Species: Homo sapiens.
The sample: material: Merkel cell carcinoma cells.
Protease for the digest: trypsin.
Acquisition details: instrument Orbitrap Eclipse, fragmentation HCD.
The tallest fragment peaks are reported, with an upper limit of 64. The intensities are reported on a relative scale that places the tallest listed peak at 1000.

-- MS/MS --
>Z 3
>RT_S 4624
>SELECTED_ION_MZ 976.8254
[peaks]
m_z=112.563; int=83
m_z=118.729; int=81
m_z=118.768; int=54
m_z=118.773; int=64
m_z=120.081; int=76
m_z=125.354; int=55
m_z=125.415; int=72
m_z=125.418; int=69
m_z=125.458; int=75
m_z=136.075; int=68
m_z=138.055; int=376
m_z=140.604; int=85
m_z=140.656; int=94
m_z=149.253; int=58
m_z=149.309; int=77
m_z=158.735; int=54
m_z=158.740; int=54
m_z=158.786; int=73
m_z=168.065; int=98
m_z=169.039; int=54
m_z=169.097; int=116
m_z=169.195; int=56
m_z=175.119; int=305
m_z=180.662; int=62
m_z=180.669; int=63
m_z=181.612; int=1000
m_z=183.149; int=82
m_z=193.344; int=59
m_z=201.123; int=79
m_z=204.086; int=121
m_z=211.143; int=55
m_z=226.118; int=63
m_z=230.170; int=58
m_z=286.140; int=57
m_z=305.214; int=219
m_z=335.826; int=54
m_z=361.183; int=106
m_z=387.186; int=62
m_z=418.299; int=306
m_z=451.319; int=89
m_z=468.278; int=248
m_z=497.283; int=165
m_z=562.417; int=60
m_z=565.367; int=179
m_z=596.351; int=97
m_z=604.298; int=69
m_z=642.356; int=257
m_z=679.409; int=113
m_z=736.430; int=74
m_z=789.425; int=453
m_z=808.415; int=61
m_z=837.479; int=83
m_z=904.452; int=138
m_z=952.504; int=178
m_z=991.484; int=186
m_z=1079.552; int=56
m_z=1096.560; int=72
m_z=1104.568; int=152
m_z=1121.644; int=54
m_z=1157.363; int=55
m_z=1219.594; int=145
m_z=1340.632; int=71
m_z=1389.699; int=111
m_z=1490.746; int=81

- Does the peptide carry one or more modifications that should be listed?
  Yes, this peptide has a TMTpro tag on the N-terminus.

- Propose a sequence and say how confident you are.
  (tmtpro)-IFNGTDGSENVTGLDLSDFPALADR
Match confidence: 99%

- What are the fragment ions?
  immonium F (120.081), y(1) (175.119), int(GLD) (286.140), intact tag (305.214), y(3) (361.183), int(TGLD) (387.186), b(1) (418.299), b(2) (565.367), y(6) (642.356), b(3) (679.409), b(4) (736.430), y(7) (789.425), b(5) (837.479), y(8) (904.452), b(6) (952.504), y(9) (991.484), b(8) (1096.560), y(10) (1104.568), y(11) (1219.594), y(13) (1389.699), y(14) (1490.746)